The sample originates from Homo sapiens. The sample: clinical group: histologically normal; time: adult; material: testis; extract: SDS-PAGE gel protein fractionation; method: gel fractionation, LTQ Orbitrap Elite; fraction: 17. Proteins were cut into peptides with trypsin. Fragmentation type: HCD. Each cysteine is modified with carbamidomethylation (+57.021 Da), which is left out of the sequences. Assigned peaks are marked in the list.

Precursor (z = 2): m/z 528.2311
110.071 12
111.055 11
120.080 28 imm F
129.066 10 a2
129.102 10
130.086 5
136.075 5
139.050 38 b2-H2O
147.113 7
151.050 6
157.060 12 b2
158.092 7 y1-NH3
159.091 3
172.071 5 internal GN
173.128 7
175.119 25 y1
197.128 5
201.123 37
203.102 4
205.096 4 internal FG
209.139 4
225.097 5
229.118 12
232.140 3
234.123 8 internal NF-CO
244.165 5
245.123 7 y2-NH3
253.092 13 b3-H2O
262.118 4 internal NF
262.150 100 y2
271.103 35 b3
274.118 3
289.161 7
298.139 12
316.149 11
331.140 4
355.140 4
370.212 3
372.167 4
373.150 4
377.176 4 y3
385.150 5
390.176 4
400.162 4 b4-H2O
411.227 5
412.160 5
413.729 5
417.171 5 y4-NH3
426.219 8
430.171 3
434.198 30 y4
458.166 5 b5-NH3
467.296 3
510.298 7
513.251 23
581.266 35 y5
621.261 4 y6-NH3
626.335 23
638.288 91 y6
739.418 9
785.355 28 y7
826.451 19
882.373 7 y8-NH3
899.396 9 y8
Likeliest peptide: [Acetyl]-GGNFGFGDSR
Conf.: very high
Other contenders: -
Modifications: acetylation on the N-terminus
Molecular formula: C45H62N14O16
Calculated mass: 1054.4468 Da
Error: +0.8 ppm
Intensity explained: 62%
Backbone bonds with an ion: 8 of 9
Taxon: Homo sapiens
Observed mass: 1054.448 Da
Residues whose order the peaks leave open: G1-G2